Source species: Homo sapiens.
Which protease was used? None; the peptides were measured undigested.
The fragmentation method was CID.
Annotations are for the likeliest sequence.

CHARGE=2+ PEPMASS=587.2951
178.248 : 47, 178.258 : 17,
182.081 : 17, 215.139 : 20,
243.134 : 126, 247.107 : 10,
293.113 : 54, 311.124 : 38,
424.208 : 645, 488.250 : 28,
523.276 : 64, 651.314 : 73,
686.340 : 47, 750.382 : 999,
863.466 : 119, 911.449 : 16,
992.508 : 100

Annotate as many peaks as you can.
182.081 = y1 +Y; 311.124 = y2 +E; 424.208 = y3 +I; 523.276 = y4 +V; 686.340 = y5 +Y; 911.449 = y7 +PQ; 488.250 = b4; 651.314 = b5 +Y; 750.382 = b6 +V; 863.466 = b7 +I; 992.508 = b8 +E; 293.113 = y2-H2O; 215.139 = internal-IE-CO; 243.134 = internal-IE

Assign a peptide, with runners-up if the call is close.
* VYPQYVIEY (0.99)

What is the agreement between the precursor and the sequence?
Calculated m/z 587.2950 implies an error of +0.2 ppm.

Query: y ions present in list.
y1, y2, y3, y4, y5 and y7.